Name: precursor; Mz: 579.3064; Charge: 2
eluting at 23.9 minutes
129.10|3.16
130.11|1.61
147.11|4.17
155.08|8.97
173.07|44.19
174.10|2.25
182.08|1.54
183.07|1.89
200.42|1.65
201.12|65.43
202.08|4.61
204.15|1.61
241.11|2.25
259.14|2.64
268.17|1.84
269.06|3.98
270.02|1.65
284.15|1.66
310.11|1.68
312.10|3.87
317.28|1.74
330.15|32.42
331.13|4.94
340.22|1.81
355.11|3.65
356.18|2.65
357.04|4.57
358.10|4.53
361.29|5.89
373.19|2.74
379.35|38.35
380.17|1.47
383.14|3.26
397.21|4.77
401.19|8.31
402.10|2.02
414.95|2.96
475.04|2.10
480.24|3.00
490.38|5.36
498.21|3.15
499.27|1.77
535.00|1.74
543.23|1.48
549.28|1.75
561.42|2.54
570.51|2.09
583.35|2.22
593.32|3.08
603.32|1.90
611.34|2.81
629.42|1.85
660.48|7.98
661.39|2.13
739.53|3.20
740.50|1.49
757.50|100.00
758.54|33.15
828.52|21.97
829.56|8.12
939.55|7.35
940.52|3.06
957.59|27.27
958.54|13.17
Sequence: AEEAPGLETLK (99%)
Calculated mass: 1156.5976 Da; Precursor mass error: +0.6 ppm; Matched intensity: 82%; Protein match: Stage 0 sporulation protein A homolog (Ccel_2146, B8I456); Observed mass: 1156.598 Da; Residues the ladder does not order: A1-E2, G6-L7, T9-L10
Annotation:
- 757.50: y7+
- 201.12: b2+
- 173.07: a2+
- 379.35: y7++
- 758.54: y7+ M+1
- 330.15: b3+
- 957.59: y9+
- 828.52: y8+
- 958.54: y9+ M+1
- 401.19: b4+
- 829.56: y8+ M+1
- 660.48: y6+
- 939.55: y9-H2O+
- 361.29: y3+
- 490.38: y4+
- 147.11: y1+
- 312.10: b3-H2O+
- 383.14: b4-H2O+
- 739.53: y7-H2O+
- 129.10: y1-H2O+
- 498.21: b5+
- 480.24: b5-H2O+
- 414.95: y8++
- 373.19: a4+
- 661.39: y6+ M+1
- 570.51: p-H2O++
- 402.10: b4+ M+1

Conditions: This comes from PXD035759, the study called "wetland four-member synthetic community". Cell pellets lysed in SDS/DTT buffer at 60 °C, TCA/acetone precipitation, filter-aided sample preparation with Trypsin/LysC digestion; 2D-LC-MS/MS, label-free, on an Orbitrap instrument. Sample details: organism: Ruminiclostridium cellulolyticum + Desulfovibrio vulgaris + Methanospirillum hungatei + Methanosaeta concilii; strain: H10 + Hildenborough + JF-1 + GP6; material: cells (quad-culture cell pellet); medium: modified VM medium with 10 g/L cellulose. Proteins were proteolysed with trypsin. Mass spectrometer LTQ Orbitrap Elite, fragmentation HCD. The fragment scans are low resolution (about ±0.5 m/z).